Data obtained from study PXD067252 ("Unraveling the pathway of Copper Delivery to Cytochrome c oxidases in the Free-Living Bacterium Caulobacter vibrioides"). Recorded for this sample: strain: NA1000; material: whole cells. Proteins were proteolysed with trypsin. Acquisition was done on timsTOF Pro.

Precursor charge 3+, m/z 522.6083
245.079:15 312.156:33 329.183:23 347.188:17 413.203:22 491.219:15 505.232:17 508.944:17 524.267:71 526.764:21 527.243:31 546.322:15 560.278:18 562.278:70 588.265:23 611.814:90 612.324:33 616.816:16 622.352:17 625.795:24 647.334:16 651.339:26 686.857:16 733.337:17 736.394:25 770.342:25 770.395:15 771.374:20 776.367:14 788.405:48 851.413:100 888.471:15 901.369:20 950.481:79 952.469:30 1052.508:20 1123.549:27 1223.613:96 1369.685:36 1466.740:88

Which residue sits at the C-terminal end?
K, lysine.

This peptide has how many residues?
14 residues.

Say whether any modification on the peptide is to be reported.
The answer is no.

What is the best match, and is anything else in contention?
VPFVATYHGVYNAK
Match probability: 0.99
Could also be: nothing close

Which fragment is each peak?
y(11)++: 611.814
y(13): 1466.740
y(10)++: 562.278
y(7): 788.405
y(12): 1369.685
y(10): 1123.549
y(6): 651.339
y(9)++: 526.764
y(7)-NH3: 771.374
y(9): 1052.508

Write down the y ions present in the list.
y6, y7, y9, y10, y11, y12 and y13.